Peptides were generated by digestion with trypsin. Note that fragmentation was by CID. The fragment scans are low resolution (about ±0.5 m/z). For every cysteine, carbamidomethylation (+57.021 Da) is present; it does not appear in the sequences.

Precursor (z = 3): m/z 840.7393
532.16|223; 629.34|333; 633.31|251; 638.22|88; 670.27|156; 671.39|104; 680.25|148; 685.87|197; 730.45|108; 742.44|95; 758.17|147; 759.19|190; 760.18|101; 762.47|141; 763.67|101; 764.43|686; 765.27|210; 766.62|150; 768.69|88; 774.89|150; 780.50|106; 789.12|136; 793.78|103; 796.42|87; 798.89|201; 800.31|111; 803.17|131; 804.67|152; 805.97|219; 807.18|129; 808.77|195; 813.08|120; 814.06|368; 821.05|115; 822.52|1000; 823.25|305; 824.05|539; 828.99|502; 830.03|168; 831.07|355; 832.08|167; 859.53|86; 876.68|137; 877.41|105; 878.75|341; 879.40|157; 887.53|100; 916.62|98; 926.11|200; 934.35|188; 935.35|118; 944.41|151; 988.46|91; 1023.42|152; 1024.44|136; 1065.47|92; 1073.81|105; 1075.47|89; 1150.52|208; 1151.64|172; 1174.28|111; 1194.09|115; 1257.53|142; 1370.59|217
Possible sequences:
  LSAVDALNQCNAISEGIMTDELR - 0.90
Elemental formula: C103H174N30O39S2; Mass error: -1.4 ppm; Explained intensity: 42%; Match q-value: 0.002; Precursor neutral mass: 2519.196 Da
Assigned peaks: 532.16 is y4, 629.34 is b12²⁺, 633.31 is y5, 670.27 is b7, 685.87 is b13²⁺, 764.43 is y6, 765.27 is y6 M+1, 793.78 is b15²⁺, 822.52 is b16²⁺, 877.41 is y7, 878.75 is b17²⁺, 926.11 is y16²⁺, 934.35 is y8, 935.35 is y8 M+1, 944.41 is b18²⁺, 1075.47 is y19²⁺, 1150.52 is y10, 1151.64 is y10 M+1, 1257.53 is b12, 1370.59 is b13